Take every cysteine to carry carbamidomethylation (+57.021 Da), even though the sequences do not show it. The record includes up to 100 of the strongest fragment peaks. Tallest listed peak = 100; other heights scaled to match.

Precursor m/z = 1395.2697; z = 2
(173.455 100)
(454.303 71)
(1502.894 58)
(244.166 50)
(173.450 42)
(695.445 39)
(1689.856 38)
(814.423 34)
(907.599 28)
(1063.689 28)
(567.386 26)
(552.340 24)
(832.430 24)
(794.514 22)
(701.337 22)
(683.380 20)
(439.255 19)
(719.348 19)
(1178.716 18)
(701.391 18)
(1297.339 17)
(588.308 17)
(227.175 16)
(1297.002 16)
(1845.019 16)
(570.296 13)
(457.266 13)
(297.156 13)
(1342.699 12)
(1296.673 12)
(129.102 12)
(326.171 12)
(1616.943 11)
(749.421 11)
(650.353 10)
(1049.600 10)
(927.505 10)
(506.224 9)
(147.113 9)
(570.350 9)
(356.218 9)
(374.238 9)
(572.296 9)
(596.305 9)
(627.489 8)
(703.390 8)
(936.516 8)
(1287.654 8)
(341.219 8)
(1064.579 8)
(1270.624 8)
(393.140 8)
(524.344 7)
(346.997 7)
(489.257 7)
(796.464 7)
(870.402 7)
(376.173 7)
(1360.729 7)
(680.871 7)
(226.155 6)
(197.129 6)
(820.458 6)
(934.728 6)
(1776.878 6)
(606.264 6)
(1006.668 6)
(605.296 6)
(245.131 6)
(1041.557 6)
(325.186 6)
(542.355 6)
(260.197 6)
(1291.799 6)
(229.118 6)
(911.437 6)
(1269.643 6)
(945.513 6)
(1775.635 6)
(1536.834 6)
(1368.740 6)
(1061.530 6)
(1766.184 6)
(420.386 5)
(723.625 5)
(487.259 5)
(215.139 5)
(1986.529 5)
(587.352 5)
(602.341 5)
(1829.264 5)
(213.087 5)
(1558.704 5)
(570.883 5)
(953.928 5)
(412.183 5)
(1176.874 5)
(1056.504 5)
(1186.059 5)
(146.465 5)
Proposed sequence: ILETIMMINNNPNIDGVLVQLPLPK
Conf.: 99%
Modifications: none; Formula: C125H213N31O36S2; Error: +0.6 ppm; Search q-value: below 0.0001; From protein: Bifunctional protein FolD (folD, A0AA86E200); Species: Sulfurospirillum multivorans; Precursor neutral mass: 2788.525 Da
Fragment annotation: 147.113 is y1 +K | 244.166 is y2 +P | 454.303 is y4 +PL | 567.386 is y5 +L | 695.445 is y6 +Q | 794.514 is y7 +V | 907.599 is y8 +L | 1006.668 is y9 +V | 1063.689 is y10 +G | 1178.716 is y11 +D | 1291.799 is y12 +I | 1502.894 is y14 +PN | 1616.943 is y15 +N | 1845.019 is y17 +NN | 227.175 is b2 +IL | 356.218 is b3 +E | 457.266 is b4 +T | 570.350 is b5 +I | 701.391 is b6 +M | 832.430 is b7 +M | 945.513 is b8 +I | 1287.654 is b11 +NNN | 129.102 is y1-H2O | 226.155 is y2-H2O | 439.255 is b4-H2O | 552.340 is b5-H2O | 683.380 is b6-H2O | 814.423 is b7-H2O | 927.505 is b8-H2O | 1041.557 is b9-H2O | 1269.643 is b11-H2O | 1270.624 is b11-NH3 | 542.355 is a5 | 197.129 is int. TI-H2O | 215.139 is int. TI | 229.118 is int. ID | 245.131 is int. IM | 325.186 is int. PNI | 341.219 is int. LVQ | 376.173 is int. IMM | 489.257 is int. IMMI | 596.305 is int. PNIDGV

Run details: The study's record names Sulfurospirillum multivorans and Sulfurospirillum cavolei NBRC 109482. Conditions of this sample: material: cells; extract: crude extract, short SDS gel cleanup. The protease here was trypsin. Fragment spectra were generated by HCD and measured on Orbitrap Fusion.